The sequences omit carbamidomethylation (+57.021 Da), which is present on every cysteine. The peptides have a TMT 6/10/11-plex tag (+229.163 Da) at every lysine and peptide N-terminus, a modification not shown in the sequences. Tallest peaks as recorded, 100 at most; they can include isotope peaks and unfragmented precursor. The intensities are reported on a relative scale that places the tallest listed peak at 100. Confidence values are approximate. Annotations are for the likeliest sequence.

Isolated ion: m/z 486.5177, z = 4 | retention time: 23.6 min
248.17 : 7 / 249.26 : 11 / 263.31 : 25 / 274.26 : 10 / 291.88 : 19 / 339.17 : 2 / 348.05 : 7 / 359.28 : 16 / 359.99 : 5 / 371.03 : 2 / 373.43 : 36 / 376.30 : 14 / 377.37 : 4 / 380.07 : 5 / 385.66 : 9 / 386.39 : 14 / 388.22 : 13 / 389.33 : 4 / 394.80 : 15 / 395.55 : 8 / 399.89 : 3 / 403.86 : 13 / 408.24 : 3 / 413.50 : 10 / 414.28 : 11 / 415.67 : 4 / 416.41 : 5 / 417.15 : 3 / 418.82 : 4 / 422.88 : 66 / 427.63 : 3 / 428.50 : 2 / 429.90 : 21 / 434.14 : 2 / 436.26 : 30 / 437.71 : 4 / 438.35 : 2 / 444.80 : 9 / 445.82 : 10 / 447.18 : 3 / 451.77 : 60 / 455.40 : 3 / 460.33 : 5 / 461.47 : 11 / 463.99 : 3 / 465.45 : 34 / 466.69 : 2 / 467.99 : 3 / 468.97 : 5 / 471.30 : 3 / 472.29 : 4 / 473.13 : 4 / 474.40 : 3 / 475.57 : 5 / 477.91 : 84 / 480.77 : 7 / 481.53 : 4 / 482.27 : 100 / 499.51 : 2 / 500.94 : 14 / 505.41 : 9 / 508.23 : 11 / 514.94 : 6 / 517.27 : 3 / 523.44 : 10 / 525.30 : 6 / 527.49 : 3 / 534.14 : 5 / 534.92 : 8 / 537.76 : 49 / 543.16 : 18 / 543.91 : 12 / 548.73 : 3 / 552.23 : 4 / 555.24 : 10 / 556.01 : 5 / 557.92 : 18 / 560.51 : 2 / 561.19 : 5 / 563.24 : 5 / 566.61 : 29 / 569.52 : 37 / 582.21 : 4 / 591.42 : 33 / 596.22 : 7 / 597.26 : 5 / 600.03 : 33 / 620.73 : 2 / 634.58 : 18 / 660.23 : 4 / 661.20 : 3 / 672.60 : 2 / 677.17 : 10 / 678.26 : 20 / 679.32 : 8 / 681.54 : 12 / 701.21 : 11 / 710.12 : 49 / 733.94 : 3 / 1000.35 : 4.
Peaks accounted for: 376.30 [y1], 591.42 [y3], 678.26 [y4], 403.86 [y5^2], 600.03 [y9^2], 681.54 [y10^2], 710.12 [y11^2], 388.22 [b2], 525.30 [b3], 263.31 [b3^2], 582.21 [b4], 291.88 [b4^2], 373.43 [b5^2], 429.90 [b6^2], 465.45 [b7^2], 500.94 [b8^2], 569.52 [b9^2], 422.88 [b10^3], 677.17 [b11^2], 451.77 [b11^3], 523.44 [b13^3], 359.28 [y1-NH3], 543.16 [y13^3 or y8^2], 482.27 [prec-H2O^4], 377.37 [y1+i], 389.33 [b2+i], 679.32 [y4+i]
Possible identities:
  SAHGYIAAHQSNTK (prob. 99%)
PTMs: only the fixed ones
Formula: C79[13C]8H137N23[15N]2O25
Theoretical neutral mass: 1942.0427 Da
Mass error: -0.5 ppm
Intensity explained: 53%
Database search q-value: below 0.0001
Order taken from the database: S1-A2, N12-T13

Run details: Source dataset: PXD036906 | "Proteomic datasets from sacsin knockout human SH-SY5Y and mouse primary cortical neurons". organism=Mus musculus. Proteins were subjected to digestion with trypsin. The experiment used CID for fragmentation. The fragment scans are low resolution (about ±0.5 m/z).